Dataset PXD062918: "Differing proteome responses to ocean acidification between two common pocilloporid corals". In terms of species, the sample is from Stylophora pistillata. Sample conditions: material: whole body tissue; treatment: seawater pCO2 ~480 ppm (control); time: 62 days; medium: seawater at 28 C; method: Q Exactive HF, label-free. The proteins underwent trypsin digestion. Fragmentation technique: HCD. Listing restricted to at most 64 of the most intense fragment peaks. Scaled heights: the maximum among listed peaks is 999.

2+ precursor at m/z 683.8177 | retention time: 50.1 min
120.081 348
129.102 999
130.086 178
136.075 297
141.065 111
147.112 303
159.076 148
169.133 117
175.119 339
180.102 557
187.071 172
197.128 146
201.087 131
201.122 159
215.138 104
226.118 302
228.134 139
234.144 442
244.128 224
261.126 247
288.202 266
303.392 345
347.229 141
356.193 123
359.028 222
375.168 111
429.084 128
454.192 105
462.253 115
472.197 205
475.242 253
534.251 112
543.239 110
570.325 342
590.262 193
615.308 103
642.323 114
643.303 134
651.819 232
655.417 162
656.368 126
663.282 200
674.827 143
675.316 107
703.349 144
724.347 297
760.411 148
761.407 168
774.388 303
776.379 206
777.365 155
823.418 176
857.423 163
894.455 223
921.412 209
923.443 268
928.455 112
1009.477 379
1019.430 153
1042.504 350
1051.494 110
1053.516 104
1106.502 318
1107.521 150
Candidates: {"LM(+15.99)NAM(+15.99)ALDWNR": "99%"}
PTMs: oxidation on M2 and oxidation on M5
Calculated monoisotopic mass: 1365.6169 Da
Precursor error: +2.9 ppm
Intensity explained: 24%
Cleavages seen: 8 of 10
Observed mass: 1365.621 Da
Residues whose order the peaks leave open: L1-M2, W9-N10
Matched peaks:
120.081 348 ?
129.102 999 ?
130.086 178 ?
136.075 297 ?
141.065 111 ?
147.112 303 ?
159.076 148 ?
169.133 117 ?
175.119 339 y1
180.102 557 ?
187.071 172 ?
197.128 146 b2-CH4SO
201.087 131 ?
201.122 159 ?
215.138 104 ?
226.118 302 ?
228.134 139 ?
234.144 442 ?
244.128 224 ?
261.126 247 b2
288.202 266 ?
303.392 345 ?
347.229 141 ?
356.193 123 ?
359.028 222 ?
375.168 111 b3
429.084 128 ?
454.192 105 ?
462.253 115 ?
472.197 205 ?
475.242 253 y3
534.251 112 ?
543.239 110 ?
570.325 342 ?
590.262 193 y4
615.308 103 ?
642.323 114 ?
643.303 134 ?
651.819 232 p-CH4SO^2+
655.417 162 ?
656.368 126 ?
663.282 200 ?
674.827 143 ?
675.316 107 ?
703.349 144 y5
724.347 297 ?
760.411 148 ?
761.407 168 ?
774.388 303 y6
776.379 206 ?
777.365 155 b7
823.418 176 ?
857.423 163 y7-CH4SO
894.455 223 ?
921.412 209 y7
923.443 268 ?
928.455 112 y8-CH4SO
1009.477 379 ?
1019.430 153 ?
1042.504 350 y9-CH4SO
1051.494 110 ?
1053.516 104 ?
1106.502 318 y9
1107.521 150 ?